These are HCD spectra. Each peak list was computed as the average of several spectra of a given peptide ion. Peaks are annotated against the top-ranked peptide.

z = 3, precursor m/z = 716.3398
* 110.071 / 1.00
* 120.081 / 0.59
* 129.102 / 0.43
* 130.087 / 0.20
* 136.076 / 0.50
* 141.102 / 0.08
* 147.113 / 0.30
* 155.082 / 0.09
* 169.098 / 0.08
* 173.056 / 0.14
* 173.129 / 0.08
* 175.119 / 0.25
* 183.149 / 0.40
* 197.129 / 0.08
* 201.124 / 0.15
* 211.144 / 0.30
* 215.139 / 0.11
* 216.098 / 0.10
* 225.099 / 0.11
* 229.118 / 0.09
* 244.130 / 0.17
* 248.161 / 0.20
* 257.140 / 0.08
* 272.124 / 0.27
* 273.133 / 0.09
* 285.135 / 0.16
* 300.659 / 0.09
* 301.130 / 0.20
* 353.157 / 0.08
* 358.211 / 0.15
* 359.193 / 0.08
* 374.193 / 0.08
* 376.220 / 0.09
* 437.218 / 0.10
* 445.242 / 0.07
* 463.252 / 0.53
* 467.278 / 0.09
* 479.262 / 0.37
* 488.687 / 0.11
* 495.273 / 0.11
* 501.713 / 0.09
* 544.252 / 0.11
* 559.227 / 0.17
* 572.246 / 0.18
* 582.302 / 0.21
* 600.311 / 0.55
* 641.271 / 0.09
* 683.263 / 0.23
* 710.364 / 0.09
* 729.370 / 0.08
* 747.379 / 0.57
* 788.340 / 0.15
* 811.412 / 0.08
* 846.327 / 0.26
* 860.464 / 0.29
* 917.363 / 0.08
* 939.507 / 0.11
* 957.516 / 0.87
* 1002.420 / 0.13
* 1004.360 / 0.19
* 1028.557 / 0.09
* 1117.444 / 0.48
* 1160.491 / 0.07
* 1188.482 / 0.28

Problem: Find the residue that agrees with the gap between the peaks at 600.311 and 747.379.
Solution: The interval measures 147.068 and matches phenylalanine (F), residue mass 147.068.

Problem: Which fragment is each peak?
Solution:
H immonium: 110.07
y8: 957.52
F immonium: 120.08
y6: 747.38
y5: 600.31
y4: 463.25
Y immonium: 136.08
y1-H2O: 129.10
int(PL-CO): 183.15
y8 2+: 479.26
int(PL): 211.14
y1: 147.11
y7: 860.46
b3: 272.12
y5-H2O: 582.30
y2: 248.16
int(YH): 301.13
y1-NH3: 130.09
b5: 572.25
a3: 244.13
int(FH): 285.14
y3-H2O: 358.21
b7: 788.34
b2: 173.06
y8-H2O: 939.51
int(PLFH): 495.27
int(HS): 225.10
a5: 544.25
int(SQ): 216.10
int(YH-CO): 273.13
y3: 376.22
y5 2+: 300.66
int(PLFHSQ): 710.36
y9: 1028.56
int(FH-CO): 257.14
y3-NH3: 359.19
y6 2+: 374.19
int(HSQ): 353.16
int(AP-CO): 141.10
int(AP): 169.10
y6-H2O: 729.37
y4-H2O: 445.24

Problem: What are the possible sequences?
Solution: DGVYHCLICDAPLFHSQTK
Match confidence: 99%

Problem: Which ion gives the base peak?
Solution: m/z 110.071 is due to H immonium, that is, the immonium ion of histidine.

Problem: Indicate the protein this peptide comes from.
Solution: Peptide methionine sulfoxide reductase MsrB (msrB, P0A746), residues 41 to 59.